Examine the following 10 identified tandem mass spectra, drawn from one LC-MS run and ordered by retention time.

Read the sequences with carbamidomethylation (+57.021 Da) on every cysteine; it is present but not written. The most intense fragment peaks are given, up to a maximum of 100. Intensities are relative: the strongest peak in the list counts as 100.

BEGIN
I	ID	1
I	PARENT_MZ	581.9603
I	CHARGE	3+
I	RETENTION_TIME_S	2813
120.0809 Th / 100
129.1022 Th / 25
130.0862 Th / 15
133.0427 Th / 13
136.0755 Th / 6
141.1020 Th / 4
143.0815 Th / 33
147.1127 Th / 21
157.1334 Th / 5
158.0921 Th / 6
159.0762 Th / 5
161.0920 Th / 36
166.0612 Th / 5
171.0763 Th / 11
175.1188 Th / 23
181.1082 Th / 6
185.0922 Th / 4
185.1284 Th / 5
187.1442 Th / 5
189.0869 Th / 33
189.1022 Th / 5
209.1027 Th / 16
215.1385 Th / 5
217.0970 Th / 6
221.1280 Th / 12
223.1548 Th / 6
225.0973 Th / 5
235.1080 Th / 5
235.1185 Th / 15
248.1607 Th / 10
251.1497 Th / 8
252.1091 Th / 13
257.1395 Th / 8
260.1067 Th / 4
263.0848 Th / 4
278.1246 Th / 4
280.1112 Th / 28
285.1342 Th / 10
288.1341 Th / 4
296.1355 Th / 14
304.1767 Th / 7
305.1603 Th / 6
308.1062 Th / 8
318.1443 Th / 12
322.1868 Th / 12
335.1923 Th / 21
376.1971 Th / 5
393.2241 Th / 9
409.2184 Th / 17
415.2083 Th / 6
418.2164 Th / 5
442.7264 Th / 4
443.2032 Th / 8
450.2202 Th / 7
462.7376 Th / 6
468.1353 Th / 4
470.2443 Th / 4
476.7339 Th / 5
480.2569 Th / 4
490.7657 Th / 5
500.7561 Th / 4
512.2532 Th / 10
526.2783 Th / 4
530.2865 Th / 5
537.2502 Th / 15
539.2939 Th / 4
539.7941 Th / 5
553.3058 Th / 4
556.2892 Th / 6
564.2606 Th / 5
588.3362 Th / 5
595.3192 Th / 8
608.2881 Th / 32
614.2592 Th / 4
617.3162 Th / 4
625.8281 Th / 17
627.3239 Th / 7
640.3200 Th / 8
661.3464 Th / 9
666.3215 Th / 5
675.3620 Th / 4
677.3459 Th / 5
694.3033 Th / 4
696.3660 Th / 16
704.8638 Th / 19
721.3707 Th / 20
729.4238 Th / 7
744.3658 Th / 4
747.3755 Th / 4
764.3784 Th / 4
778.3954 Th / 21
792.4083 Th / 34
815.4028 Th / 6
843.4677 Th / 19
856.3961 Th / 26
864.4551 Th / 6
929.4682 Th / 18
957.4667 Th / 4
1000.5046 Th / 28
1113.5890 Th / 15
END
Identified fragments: 147.1127 is y(1)+ +K, 248.1607 is y(2)+ +T, 335.1923 is y(3)+ +S, 450.2202 is y(4)+ +D, 537.2502 is y(5)+ +S, 608.2881 is y(6)+ +A, 721.3707 is y(7)+ +L, 792.4083 is y(8)+ +A, 929.4682 is y(9)+ +H, 1000.5046 is y(10)+ +A, 500.7561 is y(10)++, 1113.5890 is y(11)+ +L, 625.8281 is y(12)++ +H, 661.3464 is y(13)++ +A, 704.8638 is y(14)++ +S, 470.2443 is y(14)+++, 778.3954 is y(15)++ +F, 189.0869 is b(2)+ +ST, 744.3658 is b(7)+, 815.4028 is b(8)+ +A, 476.7339 is b(9)++ +H, 512.2532 is b(10)++ +A, 129.1022 is y(1)-H2O+, 130.0862 is y(1)-NH3+, 217.0970 is y(4)-NH3++, 296.1355 is y(6)-NH3++, 617.3162 is y(12)-NH3++, 171.0763 is b(2)-H2O+, 318.1443 is b(3)-H2O+, 161.0920 is a(2)+, 157.1334 is int. LA-CO, 159.0762 is int. SA, 181.1082 is int. AH-CO, 185.1284 is int. LA, 209.1027 is int. AH, 223.1548 is int. HL-CO, 235.1080 is int. FS, 251.1497 is int. HL, 322.1868 is int. AHL, 393.2241 is int. AHLA, 409.2184 is int. SAHL, 443.2032 is int. FSAH, 120.0809 is F immonium
Candidate: STFSAHLAHALASDSTK
Certainty: 0.99
PTMs: none
Chemical formula: C75H118N22O26
Organism: Dicentrarchus labrax

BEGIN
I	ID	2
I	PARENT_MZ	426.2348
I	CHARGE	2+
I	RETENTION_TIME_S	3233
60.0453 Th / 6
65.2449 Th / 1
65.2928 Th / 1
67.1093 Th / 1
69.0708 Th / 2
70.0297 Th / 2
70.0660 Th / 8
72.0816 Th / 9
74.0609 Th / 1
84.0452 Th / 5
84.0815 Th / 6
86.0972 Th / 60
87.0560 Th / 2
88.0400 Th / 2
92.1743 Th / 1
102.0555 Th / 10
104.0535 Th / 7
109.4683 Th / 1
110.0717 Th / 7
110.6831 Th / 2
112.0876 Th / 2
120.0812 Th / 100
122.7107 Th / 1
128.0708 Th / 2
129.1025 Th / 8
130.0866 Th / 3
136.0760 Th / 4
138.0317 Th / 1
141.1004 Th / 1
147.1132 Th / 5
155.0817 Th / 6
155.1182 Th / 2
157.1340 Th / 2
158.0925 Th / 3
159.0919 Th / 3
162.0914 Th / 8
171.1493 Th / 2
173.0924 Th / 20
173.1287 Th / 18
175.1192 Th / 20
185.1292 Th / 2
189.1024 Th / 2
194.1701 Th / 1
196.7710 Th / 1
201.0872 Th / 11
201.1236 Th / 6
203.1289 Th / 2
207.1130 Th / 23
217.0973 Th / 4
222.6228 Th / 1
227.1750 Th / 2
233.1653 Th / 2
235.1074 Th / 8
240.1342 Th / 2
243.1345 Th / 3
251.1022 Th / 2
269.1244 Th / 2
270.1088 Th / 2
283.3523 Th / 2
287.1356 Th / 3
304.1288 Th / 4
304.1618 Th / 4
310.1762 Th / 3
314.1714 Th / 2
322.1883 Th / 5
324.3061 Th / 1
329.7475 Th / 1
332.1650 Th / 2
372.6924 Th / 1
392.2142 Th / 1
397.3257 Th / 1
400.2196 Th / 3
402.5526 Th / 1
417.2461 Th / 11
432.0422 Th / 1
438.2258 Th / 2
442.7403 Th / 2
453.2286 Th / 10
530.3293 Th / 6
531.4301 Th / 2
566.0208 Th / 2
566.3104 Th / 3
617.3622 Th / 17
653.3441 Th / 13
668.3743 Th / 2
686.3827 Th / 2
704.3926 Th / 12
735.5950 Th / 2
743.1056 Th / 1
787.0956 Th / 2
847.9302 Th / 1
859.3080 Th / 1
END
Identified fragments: 175.1192 is y(1)+ +R, 304.1618 is y(2)+ +E, 417.2461 is y(3)+ +L, 530.3293 is y(4)+ +L, 617.3622 is y(5)+ +S, 704.3926 is y(6)+ +S, 235.1074 is b(2)+ +FS, 158.0925 is y(1)-NH3+, 287.1356 is y(2)-NH3+, 400.2196 is y(3)-NH3+, 686.3827 is y(6)-H2O+, 217.0973 is b(2)-H2O+, 304.1288 is b(3)-H2O+, 207.1130 is a(2)+, 173.1287 is int. SL-CO, 201.1236 is int. SL, 227.1750 is int. LL, 243.1345 is int. LE, 60.0453 is S immonium, 84.0452 is E-H2O immonium, 86.0972 is L/I immonium, 102.0555 is E immonium, 112.0876 is R-NH3 immonium, 120.0812 is F immonium
Candidate: FSSLLER
Certainty: 0.99
PTMs: none
Chemical formula: C38H62N10O12
Organism: Dicentrarchus labrax

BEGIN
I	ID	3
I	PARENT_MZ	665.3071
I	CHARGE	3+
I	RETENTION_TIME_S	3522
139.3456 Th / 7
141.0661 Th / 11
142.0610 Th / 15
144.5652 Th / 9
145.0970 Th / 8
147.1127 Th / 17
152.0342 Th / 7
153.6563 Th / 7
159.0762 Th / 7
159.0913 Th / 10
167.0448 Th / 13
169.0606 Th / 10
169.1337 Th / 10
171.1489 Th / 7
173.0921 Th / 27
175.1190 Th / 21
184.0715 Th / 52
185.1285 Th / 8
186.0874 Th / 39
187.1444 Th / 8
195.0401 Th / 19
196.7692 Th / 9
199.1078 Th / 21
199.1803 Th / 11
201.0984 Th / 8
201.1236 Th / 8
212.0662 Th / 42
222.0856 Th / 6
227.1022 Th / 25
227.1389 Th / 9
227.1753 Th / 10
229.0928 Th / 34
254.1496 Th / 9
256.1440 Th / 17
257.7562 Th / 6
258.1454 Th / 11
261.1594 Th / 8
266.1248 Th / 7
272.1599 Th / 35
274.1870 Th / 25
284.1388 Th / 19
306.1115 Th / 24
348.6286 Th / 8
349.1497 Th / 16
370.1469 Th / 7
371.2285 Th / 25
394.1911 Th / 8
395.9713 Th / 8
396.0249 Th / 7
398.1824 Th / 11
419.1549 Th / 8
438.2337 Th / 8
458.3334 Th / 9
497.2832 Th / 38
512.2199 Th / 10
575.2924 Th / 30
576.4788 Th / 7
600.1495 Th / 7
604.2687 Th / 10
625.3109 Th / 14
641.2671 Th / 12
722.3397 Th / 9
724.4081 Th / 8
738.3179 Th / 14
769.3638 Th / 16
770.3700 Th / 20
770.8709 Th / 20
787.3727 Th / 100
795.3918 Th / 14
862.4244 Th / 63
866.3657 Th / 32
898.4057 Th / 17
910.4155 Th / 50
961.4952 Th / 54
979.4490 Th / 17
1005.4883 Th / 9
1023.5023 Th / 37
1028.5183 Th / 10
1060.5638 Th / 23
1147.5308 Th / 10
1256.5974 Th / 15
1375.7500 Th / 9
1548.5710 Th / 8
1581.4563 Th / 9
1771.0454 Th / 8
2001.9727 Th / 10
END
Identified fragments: 147.1127 is y(1)+ +K, 438.2337 is y(3)+ +QY, 575.2924 is y(4)+ +H, 787.3727 is y(6)+ +PD, 394.1911 is y(6)++, 1028.5183 is y(8)+ +LQ, 1256.5974 is y(10)+ +NN, 770.3700 is y(12)++ +PW, 229.0928 is b(2)+ +NN, 738.3179 is b(6)+, 769.3638 is y(6)-H2O+, 898.4057 is y(7)-NH3+, 212.0662 is b(2)-NH3+, 201.0984 is a(2)+, 398.1824 is int. PWN, 625.3109 is int. PWNNL, 641.2671 is int. PDHQY, 159.0913 is W immonium, 770.8709 is y(12)++ isotope
Candidate: NNPEPWNNLQPDHQYK
Certainty: 0.99
PTMs: none
Chemical formula: C88H124N26O28

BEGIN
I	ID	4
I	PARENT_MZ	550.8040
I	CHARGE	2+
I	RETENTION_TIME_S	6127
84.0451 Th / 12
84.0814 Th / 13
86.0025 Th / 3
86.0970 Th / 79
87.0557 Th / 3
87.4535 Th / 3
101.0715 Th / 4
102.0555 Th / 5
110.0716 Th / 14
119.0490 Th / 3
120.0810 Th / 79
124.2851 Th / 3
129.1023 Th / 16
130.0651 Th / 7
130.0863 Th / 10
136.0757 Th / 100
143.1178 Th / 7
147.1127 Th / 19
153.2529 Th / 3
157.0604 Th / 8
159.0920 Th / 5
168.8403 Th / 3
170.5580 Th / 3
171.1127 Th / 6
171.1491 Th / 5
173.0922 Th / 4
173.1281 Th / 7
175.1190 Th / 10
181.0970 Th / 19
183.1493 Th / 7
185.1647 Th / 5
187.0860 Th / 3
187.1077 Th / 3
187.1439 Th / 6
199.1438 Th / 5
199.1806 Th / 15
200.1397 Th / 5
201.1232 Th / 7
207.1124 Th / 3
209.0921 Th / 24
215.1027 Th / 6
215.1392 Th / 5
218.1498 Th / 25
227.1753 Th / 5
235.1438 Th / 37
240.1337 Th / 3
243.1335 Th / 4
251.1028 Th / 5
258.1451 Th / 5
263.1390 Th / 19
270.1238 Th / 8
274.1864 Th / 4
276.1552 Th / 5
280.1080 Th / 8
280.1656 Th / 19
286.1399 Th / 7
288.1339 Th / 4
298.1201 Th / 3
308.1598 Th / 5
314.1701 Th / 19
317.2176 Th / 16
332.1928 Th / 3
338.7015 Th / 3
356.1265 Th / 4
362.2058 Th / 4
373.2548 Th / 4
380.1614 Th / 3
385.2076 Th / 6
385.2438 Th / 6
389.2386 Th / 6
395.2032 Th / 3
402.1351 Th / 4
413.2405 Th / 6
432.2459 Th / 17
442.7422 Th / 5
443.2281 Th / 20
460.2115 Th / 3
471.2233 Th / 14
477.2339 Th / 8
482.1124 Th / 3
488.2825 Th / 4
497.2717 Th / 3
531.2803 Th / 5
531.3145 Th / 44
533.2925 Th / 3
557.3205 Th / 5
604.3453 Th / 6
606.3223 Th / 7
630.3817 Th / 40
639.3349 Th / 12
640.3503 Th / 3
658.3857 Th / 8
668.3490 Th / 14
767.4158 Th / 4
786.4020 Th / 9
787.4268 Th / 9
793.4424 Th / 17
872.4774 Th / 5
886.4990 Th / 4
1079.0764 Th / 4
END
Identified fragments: 147.1127 is y(1)+ +K, 218.1498 is y(2)+ +A, 317.2176 is y(3)+ +V, 432.2459 is y(4)+ +D, 531.3145 is y(5)+ +V, 630.3817 is y(6)+ +V, 793.4424 is y(7)+ +Y, 209.0921 is b(2)+ +(pyro)-QP, 308.1598 is b(3)+ +V, 471.2233 is b(4)+ +Y, 129.1023 is y(1)-H2O+, 130.0863 is y(1)-NH3+, 200.1397 is y(2)-H2O+, 201.1232 is y(2)-NH3+, 84.0451 is a(1)+, 181.0970 is a(2)+, 280.1656 is a(3)+, 443.2281 is a(4)+, 286.1399 is int. DVA, 314.1701 is int. VVD, 362.2058 is int. VYV, 385.2076 is int. VDVA, 413.2405 is int. VVDV, 477.2339 is int. YVVD, 84.0814 is K-NH3 immonium, 101.0715 is Q immonium, 136.0757 is Y immonium
Candidate: (pyro)-QPVYVVDVAK
Certainty: 0.99
PTMs: cyclisation to pyroglutamate on the N-terminus
Chemical formula: C52H81N11O15
Organism: Dicentrarchus labrax

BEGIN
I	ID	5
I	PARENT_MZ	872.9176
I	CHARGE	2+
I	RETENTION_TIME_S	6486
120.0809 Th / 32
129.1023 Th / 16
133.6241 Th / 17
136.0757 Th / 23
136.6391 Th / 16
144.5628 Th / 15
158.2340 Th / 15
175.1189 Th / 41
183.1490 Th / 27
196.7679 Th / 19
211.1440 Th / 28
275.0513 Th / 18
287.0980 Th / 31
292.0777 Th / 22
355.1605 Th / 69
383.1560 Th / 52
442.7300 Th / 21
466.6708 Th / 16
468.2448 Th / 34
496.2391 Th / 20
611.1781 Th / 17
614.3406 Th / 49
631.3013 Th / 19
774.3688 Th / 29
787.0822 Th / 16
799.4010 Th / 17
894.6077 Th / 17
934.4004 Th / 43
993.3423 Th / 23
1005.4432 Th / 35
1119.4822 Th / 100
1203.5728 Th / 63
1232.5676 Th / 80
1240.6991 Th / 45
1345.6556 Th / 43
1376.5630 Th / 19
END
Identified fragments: 175.1189 is y(1)+ +R, 614.3406 is y(5)+, 774.3688 is y(6)+ +C, 934.4004 is y(7)+ +C, 1005.4432 is y(8)+ +A, 1119.4822 is y(9)+ +N, 1232.5676 is y(10)+ +L, 1345.6556 is y(11)+ +L, 287.0980 is b(3)+ +NDG, 383.1560 is b(4)-NH3+, 496.2391 is b(5)-NH3+
Candidate: NDGILLNACCPGWVR
Certainty: 0.99
PTMs: only the fixed ones
Chemical formula: C74H117N23O22S2
Organism: Dicentrarchus labrax

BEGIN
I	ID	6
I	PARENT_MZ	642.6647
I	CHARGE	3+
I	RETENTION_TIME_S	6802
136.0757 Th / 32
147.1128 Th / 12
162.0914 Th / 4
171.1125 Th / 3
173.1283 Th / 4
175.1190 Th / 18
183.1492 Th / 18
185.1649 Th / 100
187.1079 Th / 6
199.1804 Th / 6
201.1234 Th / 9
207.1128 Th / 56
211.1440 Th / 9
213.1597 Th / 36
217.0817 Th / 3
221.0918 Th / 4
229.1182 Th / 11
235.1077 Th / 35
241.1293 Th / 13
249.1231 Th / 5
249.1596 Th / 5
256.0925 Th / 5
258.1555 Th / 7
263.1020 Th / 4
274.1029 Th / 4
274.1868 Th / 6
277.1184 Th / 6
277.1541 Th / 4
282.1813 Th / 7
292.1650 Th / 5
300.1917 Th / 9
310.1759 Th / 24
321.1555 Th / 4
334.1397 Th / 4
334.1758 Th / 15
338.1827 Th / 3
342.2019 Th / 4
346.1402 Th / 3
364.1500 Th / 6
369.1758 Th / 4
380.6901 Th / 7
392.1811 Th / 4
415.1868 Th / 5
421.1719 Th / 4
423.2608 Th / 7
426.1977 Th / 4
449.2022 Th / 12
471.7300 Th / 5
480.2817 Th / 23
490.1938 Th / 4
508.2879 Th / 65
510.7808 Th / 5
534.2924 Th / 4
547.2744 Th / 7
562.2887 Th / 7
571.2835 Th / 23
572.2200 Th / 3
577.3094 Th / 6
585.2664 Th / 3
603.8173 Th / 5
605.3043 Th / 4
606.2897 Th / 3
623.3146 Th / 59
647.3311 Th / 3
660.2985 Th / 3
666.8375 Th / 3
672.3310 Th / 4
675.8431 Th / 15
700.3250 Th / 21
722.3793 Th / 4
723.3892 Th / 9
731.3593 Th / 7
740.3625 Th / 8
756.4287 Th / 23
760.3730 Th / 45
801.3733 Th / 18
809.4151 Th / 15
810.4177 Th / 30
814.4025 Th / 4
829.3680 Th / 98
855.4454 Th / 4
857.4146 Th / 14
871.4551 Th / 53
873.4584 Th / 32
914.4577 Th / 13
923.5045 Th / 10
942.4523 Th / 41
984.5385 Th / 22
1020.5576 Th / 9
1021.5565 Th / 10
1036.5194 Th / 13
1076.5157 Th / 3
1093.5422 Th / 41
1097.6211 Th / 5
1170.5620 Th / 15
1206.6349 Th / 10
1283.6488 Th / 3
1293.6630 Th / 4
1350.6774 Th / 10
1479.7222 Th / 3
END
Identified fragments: 147.1128 is y(1)+ +K, 310.1759 is y(2)+ +Y, 423.2608 is y(3)+ +L, 480.2817 is y(4)+ +G, 756.4287 is y(6)+ +LY, 871.4551 is y(7)+ +D, 984.5385 is y(8)+ +L, 1097.6211 is y(9)+ +L, 258.1555 is b(2)+ +TR, 571.2835 is b(5)+ +PTD, 700.3250 is b(6)+ +E, 829.3680 is b(7)+ +E, 415.1868 is b(7)++, 942.4523 is b(8)+ +L, 471.7300 is b(8)++, 1170.5620 is b(10)+ +LD, 1283.6488 is b(11)+ +L, 292.1650 is y(2)-H2O+, 241.1293 is b(2)-NH3+, 338.1827 is b(3)-NH3+, 672.3310 is a(6)+, 801.3733 is a(7)+, 914.4577 is a(8)+, 334.1758 is int. LYG, 342.2019 is int. LLD, 392.1811 is int. DLY, 449.2022 is int. DLYG, 572.2200 is int. PTDEE, 136.0757 is Y immonium
Candidate: TRPTDEELLDLYGLYK
Certainty: 0.99
PTMs: none
Chemical formula: C87H136N20O29
Organism: Dicentrarchus labrax

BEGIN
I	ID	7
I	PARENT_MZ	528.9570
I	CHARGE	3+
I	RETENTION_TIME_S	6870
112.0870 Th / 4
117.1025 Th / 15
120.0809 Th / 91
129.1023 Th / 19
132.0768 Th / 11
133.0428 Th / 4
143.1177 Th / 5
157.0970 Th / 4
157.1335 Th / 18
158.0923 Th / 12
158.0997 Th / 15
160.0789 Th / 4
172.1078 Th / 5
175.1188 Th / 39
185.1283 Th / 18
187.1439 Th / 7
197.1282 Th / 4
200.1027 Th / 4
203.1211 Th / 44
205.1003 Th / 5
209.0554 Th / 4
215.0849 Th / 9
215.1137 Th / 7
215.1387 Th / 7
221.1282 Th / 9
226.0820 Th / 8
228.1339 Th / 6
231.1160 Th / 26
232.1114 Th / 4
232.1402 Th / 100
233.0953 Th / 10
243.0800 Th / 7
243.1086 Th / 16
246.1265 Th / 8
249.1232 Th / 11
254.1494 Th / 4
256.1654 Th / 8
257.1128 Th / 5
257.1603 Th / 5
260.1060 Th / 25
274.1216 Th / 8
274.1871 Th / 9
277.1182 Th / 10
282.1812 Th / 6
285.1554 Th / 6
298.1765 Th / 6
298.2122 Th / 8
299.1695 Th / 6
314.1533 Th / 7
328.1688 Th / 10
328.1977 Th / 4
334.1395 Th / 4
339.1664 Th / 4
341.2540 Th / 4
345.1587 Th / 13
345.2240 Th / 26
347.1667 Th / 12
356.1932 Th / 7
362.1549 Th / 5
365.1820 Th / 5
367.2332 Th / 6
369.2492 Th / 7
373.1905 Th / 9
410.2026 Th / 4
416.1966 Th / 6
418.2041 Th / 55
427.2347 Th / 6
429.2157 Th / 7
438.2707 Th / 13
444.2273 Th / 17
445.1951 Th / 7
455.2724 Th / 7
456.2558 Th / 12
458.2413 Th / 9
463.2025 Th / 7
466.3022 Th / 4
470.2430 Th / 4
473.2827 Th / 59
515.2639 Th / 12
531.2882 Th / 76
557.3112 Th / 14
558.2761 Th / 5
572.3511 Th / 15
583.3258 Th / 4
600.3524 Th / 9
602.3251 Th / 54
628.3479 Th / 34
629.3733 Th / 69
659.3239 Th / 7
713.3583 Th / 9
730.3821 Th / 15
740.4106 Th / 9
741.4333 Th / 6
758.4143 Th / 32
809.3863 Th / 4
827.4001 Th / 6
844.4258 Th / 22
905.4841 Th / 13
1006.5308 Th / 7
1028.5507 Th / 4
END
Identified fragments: 175.1188 is y(1)+ +R, 232.1402 is y(2)+ +G, 347.1667 is y(3)+ +D, 418.2041 is y(4)+ +A, 531.2882 is y(5)+ +I, 602.3251 is y(6)+ +A, 730.3821 is y(7)+ +Q, 844.4258 is y(8)+ +N, 1028.5507 is y(10)+ +AI, 260.1060 is b(2)+ +VC, 373.1905 is b(3)+ +I, 444.2273 is b(4)+ +A, 557.3112 is b(5)+ +L, 628.3479 is b(6)+ +A, 741.4333 is b(7)+ +I, 158.0923 is y(1)-NH3+, 215.1137 is y(2)-NH3+, 713.3583 is y(7)-NH3+, 827.4001 is y(8)-NH3+, 232.1114 is a(2)+, 600.3524 is a(6)+, 256.1654 is int. ALA, 298.2122 is int. IAL, 299.1695 is int. AIN, 345.1587 is int. CIA, 356.1932 is int. INQ, 369.2492 is int. IALA, 458.2413 is int. CIAL, 112.0870 is R-NH3 immonium, 133.0428 is C(cam) immonium
Candidate: VCIALAINQAIADGR
Certainty: 0.99
PTMs: only the fixed ones
Chemical formula: C67H117N21O21S

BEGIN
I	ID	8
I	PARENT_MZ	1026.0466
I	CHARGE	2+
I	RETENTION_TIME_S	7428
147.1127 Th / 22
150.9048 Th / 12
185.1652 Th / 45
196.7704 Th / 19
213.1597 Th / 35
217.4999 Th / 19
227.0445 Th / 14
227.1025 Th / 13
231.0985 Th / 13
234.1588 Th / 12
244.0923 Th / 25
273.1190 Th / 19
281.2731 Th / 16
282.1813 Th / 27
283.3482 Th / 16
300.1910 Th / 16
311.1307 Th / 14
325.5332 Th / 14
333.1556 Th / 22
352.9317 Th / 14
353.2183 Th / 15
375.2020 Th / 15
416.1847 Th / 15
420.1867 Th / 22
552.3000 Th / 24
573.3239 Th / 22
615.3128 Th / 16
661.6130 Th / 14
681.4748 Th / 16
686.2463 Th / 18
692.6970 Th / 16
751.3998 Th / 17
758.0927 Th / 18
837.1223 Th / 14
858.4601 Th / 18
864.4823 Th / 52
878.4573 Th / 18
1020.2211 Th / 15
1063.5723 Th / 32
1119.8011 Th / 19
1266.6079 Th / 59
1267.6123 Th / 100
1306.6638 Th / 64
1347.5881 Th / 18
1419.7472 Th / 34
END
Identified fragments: 147.1127 is y(1)+ +K, 552.3000 is y(4)+ +ELY, 751.3998 is y(6)+ +QA, 864.4823 is y(7)+ +L, 1063.5723 is y(9)+ +AQ, 1306.6638 is y(11)+ +NE, 1419.7472 is y(12)+ +I, 213.1597 is b(2)+ +VL, 300.1910 is b(3)+ +S, 282.1813 is b(3)-H2O+, 353.2183 is b(4)-H2O+, 615.3128 is b(6)-NH3+, 185.1652 is a(2)+, 273.1190 is int. SAN, 333.1556 is int. ANF, 375.2020 is int. NFI, 420.1867 is int. SANF
Candidate: VLSANFINEAQLQAELYK
Certainty: 0.99
PTMs: none
Chemical formula: C93H147N23O29
Organism: Dicentrarchus labrax

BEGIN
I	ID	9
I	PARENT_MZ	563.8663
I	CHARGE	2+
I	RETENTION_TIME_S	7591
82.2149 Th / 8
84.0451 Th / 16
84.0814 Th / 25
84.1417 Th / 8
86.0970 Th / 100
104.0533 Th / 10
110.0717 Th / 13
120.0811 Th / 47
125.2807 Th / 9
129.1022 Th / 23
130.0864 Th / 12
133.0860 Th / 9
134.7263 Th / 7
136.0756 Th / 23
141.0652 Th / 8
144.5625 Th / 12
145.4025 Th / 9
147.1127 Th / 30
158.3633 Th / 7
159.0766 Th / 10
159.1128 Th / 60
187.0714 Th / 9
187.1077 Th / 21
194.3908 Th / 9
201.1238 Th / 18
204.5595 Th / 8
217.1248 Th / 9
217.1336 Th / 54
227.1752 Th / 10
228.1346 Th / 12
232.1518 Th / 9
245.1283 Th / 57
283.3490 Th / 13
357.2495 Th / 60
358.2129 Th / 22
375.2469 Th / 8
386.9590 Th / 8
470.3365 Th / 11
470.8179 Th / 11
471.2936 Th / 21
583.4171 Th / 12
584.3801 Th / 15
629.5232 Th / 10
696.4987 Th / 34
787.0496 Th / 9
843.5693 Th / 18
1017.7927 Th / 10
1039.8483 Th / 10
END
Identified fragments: 147.1127 is y(1)+ +K, 357.2495 is y(3)+ +PI, 470.3365 is y(4)+ +I, 583.4171 is y(5)+ +I, 696.4987 is y(6)+ +I, 843.5693 is y(7)+ +F, 470.8179 is y(8)++ +P, 187.1077 is b(2)+ +SV, 129.1022 is y(1)-H2O+, 130.0864 is y(1)-NH3+, 159.1128 is a(2)+, 217.1336 is int. PF-CO, 227.1752 is int. II, 245.1283 is int. PF, 358.2129 is int. PFI, 471.2936 is int. PFII, 584.3801 is int. PFIII, 84.0814 is K-NH3 immonium, 86.0970 is L/I immonium, 120.0811 is F immonium
Candidate: SVPFIIIPIK
Certainty: 0.99
PTMs: none
Chemical formula: C57H95N11O12
Organism: Dicentrarchus labrax

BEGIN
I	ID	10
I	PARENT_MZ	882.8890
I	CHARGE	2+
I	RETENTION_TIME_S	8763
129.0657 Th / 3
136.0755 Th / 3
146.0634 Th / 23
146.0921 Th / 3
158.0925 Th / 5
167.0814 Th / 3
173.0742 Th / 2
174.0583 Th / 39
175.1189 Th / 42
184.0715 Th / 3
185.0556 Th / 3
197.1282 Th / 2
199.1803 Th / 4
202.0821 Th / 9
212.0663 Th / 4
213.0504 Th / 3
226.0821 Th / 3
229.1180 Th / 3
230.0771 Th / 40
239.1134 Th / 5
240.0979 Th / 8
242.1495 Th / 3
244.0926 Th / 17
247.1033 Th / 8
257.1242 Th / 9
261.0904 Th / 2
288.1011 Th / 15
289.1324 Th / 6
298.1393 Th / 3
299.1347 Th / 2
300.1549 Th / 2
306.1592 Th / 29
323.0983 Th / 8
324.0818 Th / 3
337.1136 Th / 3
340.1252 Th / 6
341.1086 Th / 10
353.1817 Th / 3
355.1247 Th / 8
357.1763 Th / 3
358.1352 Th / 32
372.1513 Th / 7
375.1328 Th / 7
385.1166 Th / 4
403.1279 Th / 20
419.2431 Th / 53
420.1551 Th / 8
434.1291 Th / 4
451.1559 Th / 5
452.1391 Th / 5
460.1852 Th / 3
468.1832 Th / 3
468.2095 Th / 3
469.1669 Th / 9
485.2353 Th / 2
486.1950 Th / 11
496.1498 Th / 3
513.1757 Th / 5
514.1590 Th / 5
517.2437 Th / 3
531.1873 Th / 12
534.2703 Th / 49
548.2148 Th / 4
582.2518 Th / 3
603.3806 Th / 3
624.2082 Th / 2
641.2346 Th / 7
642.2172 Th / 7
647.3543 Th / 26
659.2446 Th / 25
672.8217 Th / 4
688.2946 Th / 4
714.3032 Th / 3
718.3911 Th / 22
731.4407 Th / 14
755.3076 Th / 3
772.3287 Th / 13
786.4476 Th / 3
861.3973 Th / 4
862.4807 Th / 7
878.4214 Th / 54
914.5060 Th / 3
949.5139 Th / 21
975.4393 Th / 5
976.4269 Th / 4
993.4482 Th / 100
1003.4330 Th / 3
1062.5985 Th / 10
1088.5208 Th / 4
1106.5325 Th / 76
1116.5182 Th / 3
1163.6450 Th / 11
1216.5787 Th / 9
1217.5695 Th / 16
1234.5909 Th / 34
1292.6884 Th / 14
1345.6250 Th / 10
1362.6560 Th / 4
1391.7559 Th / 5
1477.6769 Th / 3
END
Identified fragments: 175.1189 is y(1)+ +R, 306.1592 is y(2)+ +M, 419.2431 is y(3)+ +L, 534.2703 is y(4)+ +D, 647.3543 is y(5)+ +L, 718.3911 is y(6)+ +A, 878.4214 is y(7)+ +C, 993.4482 is y(8)+ +D, 1106.5325 is y(9)+ +L, 1234.5909 is y(10)+ +Q, 1362.6560 is y(11)+ +Q, 1477.6769 is y(12)+ +D, 174.0583 is b(1)+ +(ac)-M, 288.1011 is b(2)+ +N, 403.1279 is b(3)+ +D, 531.1873 is b(4)+ +Q, 659.2446 is b(5)+ +Q, 772.3287 is b(6)+ +L, 158.0925 is y(1)-NH3+, 289.1324 is y(2)-NH3+, 517.2437 is y(4)-NH3+, 861.3973 is y(7)-NH3+, 975.4393 is y(8)-H2O+, 976.4269 is y(8)-NH3+, 1088.5208 is y(9)-H2O+, 1216.5787 is y(10)-H2O+, 1217.5695 is y(10)-NH3+, 1345.6250 is y(11)-NH3+, 672.8217 is y(11)-H2O++, 385.1166 is b(3)-H2O+, 513.1757 is b(4)-H2O+, 514.1590 is b(4)-NH3+, 641.2346 is b(5)-H2O+, 642.2172 is b(5)-NH3+, 755.3076 is b(6)-NH3+, 146.0634 is a(1)+, 375.1328 is a(3)+, 202.0821 is int. ND-CO, 229.1180 is int. LD, 230.0771 is int. ND, 242.1495 is int. QL, 244.0926 is int. DQ, 257.1242 is int. QQ, 300.1549 is int. ALD, 357.1763 is int. QLD, 358.1352 is int. NDQ, 372.1513 is int. DQQ, 460.1852 is int. LDCA, 485.2353 is int. DQQL, 486.1950 is int. NDQQ
Candidate: (ac)-MNDQQLDCALDLMR
Certainty: 0.99
PTMs: acetylation on the N-terminus
Chemical formula: C70H117N21O26S3
Organism: Dicentrarchus labrax

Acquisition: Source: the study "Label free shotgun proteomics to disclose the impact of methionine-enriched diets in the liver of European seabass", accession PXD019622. Organism(s): Dicentrarchus labrax. Recorded for this sample: material: liver; time: 85 days of feeding. Proteins were proteolysed with trypsin. Data acquired on Q Exactive.